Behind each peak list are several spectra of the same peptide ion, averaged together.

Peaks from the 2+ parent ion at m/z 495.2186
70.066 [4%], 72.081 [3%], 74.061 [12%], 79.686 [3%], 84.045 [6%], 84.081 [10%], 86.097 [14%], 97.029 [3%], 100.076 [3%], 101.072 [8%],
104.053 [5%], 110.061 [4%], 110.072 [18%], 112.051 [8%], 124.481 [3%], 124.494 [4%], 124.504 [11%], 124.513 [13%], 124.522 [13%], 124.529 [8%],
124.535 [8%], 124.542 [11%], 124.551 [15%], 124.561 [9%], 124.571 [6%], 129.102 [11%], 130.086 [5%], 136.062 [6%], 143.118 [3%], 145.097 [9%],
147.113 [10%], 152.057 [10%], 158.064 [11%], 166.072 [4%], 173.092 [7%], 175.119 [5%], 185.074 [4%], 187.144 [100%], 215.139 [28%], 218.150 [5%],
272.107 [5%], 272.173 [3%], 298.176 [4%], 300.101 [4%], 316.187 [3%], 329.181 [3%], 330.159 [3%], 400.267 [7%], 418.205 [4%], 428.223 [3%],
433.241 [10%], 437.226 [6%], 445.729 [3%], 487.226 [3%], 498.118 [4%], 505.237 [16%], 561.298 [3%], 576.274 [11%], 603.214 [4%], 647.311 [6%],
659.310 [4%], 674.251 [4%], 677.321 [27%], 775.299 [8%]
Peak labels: y1 +R 175.119 | y5 603.214 | y6 +A 674.251 | y7 +T 775.299 | b2 +TL 215.139 | b3 +T 316.187 | y4-H3PO4 418.205 | y5-H3PO4 505.237 | y6-H3PO4 576.274 | y7-H3PO4 677.321 | b3-H2O 298.176 | a1 74.061 | a2 187.144 | TA-CO internal 145.097 | TA internal 173.092 | imm L/I 86.097
Top hit: TLTASS[Phospho]SSR
Estimated probability: 0.45
Also possible: TLTASSS[Phospho]SR (0.25); TLTASSSS[Phospho]R (0.25); TLTAS[Phospho]SSSR (0.05)
Positional isomers that this scan does not fully resolve.
From protein: Orotidine 5'-phosphate decarboxylase (pyrF, P08244); Residues: 2-10

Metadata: This one is from Escherichia coli. These are HCD spectra.